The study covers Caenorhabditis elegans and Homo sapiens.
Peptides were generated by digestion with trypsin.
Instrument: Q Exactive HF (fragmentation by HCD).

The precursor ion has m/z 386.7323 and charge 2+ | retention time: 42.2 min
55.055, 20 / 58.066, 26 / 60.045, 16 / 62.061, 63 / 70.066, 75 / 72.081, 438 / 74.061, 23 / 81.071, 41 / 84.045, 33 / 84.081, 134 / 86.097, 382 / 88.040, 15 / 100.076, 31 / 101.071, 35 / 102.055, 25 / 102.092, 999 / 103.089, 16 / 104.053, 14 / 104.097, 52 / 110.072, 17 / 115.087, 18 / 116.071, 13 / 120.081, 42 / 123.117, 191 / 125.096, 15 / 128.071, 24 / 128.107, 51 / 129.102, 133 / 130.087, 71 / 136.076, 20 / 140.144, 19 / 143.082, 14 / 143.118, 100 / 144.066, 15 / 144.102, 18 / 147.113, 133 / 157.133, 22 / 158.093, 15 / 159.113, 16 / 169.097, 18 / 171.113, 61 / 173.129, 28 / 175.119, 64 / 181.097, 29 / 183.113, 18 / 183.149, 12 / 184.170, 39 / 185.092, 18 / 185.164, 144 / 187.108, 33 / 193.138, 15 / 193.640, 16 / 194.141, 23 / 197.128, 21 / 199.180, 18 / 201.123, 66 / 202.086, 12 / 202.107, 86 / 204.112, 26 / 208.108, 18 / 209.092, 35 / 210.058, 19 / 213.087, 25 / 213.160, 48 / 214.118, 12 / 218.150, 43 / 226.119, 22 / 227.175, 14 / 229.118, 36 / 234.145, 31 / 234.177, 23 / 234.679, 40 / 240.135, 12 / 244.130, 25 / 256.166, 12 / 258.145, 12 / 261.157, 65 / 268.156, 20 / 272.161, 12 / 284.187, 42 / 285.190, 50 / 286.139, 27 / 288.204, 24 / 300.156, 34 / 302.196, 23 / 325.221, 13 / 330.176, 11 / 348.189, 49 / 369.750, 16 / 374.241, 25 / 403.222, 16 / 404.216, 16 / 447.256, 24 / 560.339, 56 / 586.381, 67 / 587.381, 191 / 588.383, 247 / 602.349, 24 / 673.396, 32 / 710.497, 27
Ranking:
1) VADLINK: firm
Modified residues: none; Monoisotopic mass: 771.4491 Da; Matched intensity: 30%; Cleavages seen: 6 of 6; Species: Caenorhabditis elegans; Precursor neutral mass: 771.450 Da
Ion assignments:
* 147.11 = y_1+ +K
* 261.16 = y_2+ +N
* 374.24 = y_3+ +I
* 602.35 = y_5+ +DL
* 673.40 = y_6+ +A
* 171.11 = b_2+ +VA
* 286.14 = b_3+ +D
* 129.10 = y_1-H2O+
* 130.09 = y_1-NH3+
* 244.13 = y_2-NH3+
* 143.12 = a_2+
* 258.15 = a_3+
* 300.16 = internal ADL
* 72.08 = imm V
* 84.08 = imm K-NH3
* 86.10 = imm L/I
* 88.04 = imm D